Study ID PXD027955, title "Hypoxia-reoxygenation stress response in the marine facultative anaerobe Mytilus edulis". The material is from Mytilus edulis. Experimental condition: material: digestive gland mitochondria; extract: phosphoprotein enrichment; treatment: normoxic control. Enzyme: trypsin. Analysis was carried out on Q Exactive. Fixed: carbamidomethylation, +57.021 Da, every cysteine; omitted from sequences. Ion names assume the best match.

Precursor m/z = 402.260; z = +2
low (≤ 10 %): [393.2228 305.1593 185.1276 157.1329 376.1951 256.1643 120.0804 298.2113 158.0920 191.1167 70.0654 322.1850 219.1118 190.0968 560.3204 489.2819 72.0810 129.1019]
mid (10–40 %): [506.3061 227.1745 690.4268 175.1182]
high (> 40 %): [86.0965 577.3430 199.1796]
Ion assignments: immonium L/I (86.0965); immonium F (120.0804); int LA-CO (157.1329); y1-NH3 (158.0920); y1 (175.1182); int LA (185.1276); int AF-CO (191.1167); a2 (199.1796); int AF (219.1118); b2 (227.1745); int ALA (256.1643); b3 (298.2113); y2-NH3 (305.1593); y2 (322.1850); y3-NH3 (376.1951); y3 (393.2228); y4-NH3 (489.2819); y4 (506.3061); y5-NH3 (560.3204); y5 (577.3430); y6 (690.4268)
Top hit: LLALAFR
P(correct): 99%
Elemental formula: C39H66N10O8 | Explained intensity: 98% | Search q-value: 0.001 | Source protein: Prohibitin (MEDL_50108, A0A8S3U687) | Location: 206-212 | Observed mass: 802.505 Da